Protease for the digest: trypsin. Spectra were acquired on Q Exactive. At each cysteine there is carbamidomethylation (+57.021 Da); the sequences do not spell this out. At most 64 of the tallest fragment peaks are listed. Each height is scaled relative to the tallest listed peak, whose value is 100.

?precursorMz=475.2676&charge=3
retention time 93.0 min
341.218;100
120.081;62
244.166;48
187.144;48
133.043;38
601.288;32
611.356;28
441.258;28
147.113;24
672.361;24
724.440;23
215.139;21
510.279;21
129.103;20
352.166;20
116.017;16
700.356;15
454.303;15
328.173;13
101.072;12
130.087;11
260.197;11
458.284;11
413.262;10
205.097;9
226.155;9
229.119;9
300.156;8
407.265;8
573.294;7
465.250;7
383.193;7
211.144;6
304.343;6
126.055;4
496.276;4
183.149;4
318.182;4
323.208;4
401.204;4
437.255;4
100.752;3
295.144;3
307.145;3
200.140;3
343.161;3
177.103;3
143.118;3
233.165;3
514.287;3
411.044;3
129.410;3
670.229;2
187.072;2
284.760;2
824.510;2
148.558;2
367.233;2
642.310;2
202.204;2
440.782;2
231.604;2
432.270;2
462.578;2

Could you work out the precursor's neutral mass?
That works out to 1422.781 Da: (m/z − 1.00728) × 3.

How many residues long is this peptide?
Residue count: 12.

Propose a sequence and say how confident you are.
RNGLCVLGFFLK
Confidence in the match: secure, 99%

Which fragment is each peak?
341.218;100 [unknown]
120.081;62 [immonium F]
244.166;48 [unknown]
187.144;48 [unknown]
133.043;38 [immonium C(cam)]
601.288;32 [b5]
611.356;28 [y5]
441.258;28 [b4]
147.113;24 [y1]
672.361;24 [a6]
724.440;23 [y6]
215.139;21 [unknown]
510.279;21 [unknown]
129.103;20 [y1-H2O]
352.166;20 [int(GFF)]
116.017;16 [unknown]
700.356;15 [b6]
454.303;15 [unknown]
328.173;13 [b3]
101.072;12 [unknown]
130.087;11 [y1-NH3]
260.197;11 [y2]
458.284;11 [unknown]
413.262;10 [a4]
205.097;9 [unknown]
226.155;9 [unknown]
229.119;9 [unknown]
300.156;8 [unknown]
407.265;8 [y3]
573.294;7 [a5]
465.250;7 [int(LGFF)]
383.193;7 [unknown]
211.144;6 [unknown]
304.343;6 [unknown]
126.055;4 [unknown]
496.276;4 [unknown]
183.149;4 [unknown]
318.182;4 [int(LGF)]
323.208;4 [unknown]
401.204;4 [unknown]
437.255;4 [unknown]
100.752;3 [unknown]
295.144;3 [unknown]
307.145;3 [unknown]
200.140;3 [unknown]
343.161;3 [unknown]
177.103;3 [unknown]
143.118;3 [unknown]
233.165;3 [unknown]
514.287;3 [unknown]
411.044;3 [unknown]
129.410;3 [unknown]
670.229;2 [unknown]
187.072;2 [unknown]
284.760;2 [unknown]
824.510;2 [unknown]
148.558;2 [unknown]
367.233;2 [unknown]
642.310;2 [unknown]
202.204;2 [unknown]
440.782;2 [unknown]
231.604;2 [unknown]
432.270;2 [unknown]
462.578;2 [unknown]

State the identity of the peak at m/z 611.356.
For m/z 611.356, the assignment is y5: the last 5 residues (GFFLK), charge 1+.

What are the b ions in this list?
b3, b4, b5 and b6.